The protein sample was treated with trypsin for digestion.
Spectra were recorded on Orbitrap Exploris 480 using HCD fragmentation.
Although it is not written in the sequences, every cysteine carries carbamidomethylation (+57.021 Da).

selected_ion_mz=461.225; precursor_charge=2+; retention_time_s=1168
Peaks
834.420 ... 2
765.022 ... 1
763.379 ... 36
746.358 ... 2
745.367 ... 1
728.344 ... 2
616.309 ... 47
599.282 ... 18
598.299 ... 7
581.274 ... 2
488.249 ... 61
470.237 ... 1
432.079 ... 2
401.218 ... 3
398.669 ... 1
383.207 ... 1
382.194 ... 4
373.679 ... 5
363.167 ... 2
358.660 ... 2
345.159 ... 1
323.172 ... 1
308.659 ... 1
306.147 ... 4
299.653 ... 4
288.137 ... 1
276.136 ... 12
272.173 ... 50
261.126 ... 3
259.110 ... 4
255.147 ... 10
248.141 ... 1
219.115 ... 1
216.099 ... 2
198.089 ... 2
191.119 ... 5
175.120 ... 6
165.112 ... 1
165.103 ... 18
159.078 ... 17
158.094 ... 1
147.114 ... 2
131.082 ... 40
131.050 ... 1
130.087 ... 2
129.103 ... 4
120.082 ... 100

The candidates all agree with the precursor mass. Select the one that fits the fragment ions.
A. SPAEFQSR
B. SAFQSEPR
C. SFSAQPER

Choice B (SAFQSEPR).

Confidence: very high
Interpreted peaks:
120.082 immonium F
131.082 a2
158.094 y1-NH3
159.078 b2
175.120 y1
191.119 int AF-CO
198.089 int QS-H2O
216.099 int QS
219.115 int AF
248.141 int FQ-CO
255.147 y2-NH3
272.173 y2
276.136 int FQ
288.137 b3-H2O
299.653 y5-H2O^2
306.147 b3
308.659 y5^2
345.159 int FQS-H2O
363.167 int FQS
373.679 y6-NH3^2
382.194 y6^2
383.207 y3-H2O
401.218 y3
470.237 y4-H2O
488.249 y4
598.299 y5-H2O
599.282 y5-NH3
616.309 y5
745.367 y6-H2O
746.358 y6-NH3
763.379 y6
834.420 y7